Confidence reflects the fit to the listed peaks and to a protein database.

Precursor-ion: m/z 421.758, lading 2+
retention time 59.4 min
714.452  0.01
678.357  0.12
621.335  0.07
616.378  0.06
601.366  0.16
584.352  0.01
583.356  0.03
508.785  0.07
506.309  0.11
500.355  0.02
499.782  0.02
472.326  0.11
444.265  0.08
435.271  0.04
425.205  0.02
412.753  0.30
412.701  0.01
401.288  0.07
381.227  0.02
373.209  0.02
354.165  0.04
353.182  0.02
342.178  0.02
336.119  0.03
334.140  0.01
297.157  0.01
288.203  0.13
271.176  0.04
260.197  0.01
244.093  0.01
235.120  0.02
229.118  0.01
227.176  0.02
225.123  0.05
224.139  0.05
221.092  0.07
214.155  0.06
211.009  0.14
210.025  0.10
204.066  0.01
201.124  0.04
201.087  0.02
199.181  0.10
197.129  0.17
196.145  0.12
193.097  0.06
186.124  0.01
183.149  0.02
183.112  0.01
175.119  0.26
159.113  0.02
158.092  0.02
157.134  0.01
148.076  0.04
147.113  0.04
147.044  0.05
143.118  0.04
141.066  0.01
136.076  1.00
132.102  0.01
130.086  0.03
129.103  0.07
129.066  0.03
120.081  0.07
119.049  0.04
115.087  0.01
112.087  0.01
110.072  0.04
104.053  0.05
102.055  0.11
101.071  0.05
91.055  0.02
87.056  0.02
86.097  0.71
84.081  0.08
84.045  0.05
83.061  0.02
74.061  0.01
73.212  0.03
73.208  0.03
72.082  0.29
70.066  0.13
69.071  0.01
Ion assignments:
175.119 → y1
288.203 → y2
401.288 → y3
472.326 → y4
601.366 → y5
714.452 → y6
158.092 → y1-NH3
271.176 → y2-NH3
583.356 → y5-H2O
224.139 → b2-H2O
225.123 → b2-NH3
353.182 → b3-H2O
354.165 → b3-NH3
425.205 → b4-NH3
101.071 → a1
214.155 → a2
412.753 → prec-H2O 2+
84.045 → immonium E-H2O
86.097 → immonium L/I
102.055 → immonium E
112.087 → immonium R-NH3
Putative IDs:
1) QLEAIIR (confident)
Modifications: none; Formula: C37H67N11O11; Monoisotopic mass: 841.5022 Da; Measured neutral mass: 841.501 Da; Order taken from the database: none
Probable co-eluting peptide: YGDAFIR [z=2] - b2 221.092, b3 336.119, y3 435.271, y4 506.309, y5 621.335, y6 678.357

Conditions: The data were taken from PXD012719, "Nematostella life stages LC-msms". The sample analysed here came from Nematostella vectensis. The digest was prepared with trypsin. Spectra were acquired by HCD fragmentation; the instrument was Q Exactive.